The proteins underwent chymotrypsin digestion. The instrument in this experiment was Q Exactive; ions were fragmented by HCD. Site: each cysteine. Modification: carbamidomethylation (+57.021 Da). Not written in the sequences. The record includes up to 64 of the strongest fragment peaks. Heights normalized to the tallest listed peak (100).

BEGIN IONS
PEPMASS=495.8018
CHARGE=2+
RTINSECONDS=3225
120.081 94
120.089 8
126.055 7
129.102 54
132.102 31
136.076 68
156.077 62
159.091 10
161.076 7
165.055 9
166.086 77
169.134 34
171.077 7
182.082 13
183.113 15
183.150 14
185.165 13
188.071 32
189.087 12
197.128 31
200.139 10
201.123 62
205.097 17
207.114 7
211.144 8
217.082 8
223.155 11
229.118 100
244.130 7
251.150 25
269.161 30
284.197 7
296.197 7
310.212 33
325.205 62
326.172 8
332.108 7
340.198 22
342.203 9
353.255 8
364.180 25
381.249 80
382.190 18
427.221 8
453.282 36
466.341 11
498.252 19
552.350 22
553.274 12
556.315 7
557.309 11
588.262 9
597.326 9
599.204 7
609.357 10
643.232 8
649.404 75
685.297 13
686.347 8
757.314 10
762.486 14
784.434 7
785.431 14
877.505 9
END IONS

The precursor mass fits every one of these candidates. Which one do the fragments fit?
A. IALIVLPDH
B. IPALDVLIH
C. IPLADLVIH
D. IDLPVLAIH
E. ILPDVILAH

Answer: D, IDLPVLAIH. Ion matches (b and y): 2 for A, 5 for B, 4 for C, 10 for D and 5 for E.

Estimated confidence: secure
Peak annotations: y1+ (156.077) | a2+ (201.123) | b2+ (229.118) | y2-H2O+ (251.150) | y2+ (269.161) | VLA internal (284.197) | LPV internal (310.212) | y6++ (325.205) | DLP internal (326.172) | y3+ (340.198) | b3+ (342.203) | PVLA internal (381.249) | y4+ (453.282) | y5+ (552.350) | y6+ (649.404) | y7+ (762.486)